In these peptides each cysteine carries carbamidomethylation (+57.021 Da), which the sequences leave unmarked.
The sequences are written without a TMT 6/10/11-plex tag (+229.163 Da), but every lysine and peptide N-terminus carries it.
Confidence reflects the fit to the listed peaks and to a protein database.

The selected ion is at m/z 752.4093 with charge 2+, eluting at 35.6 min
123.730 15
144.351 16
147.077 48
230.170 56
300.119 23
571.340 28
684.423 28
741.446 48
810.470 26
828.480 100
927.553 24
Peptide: VNQIGSVTESIQ [0.50] or VNQIGSVTESLQ [0.50]
I/L variants: identical fragment masses.
Observed mass: 1502.804 Da
What each peak is, taking the likeliest candidate:
123.730 15 n/a
144.351 16 n/a
147.077 48 y1
230.170 56 tag ion
300.119 23 n/a
571.340 28 b3
684.423 28 b4
741.446 48 b5
810.470 26 b6-H2O
828.480 100 b6
927.553 24 b7

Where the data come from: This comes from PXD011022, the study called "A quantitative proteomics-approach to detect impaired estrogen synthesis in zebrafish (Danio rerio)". The origin of the sample is Danio rerio. Conditions of this sample: material: liver; time: 21 days exposure. Enzymatic digestion was performed using trypsin. For these measurements the instrument was Q Exactive.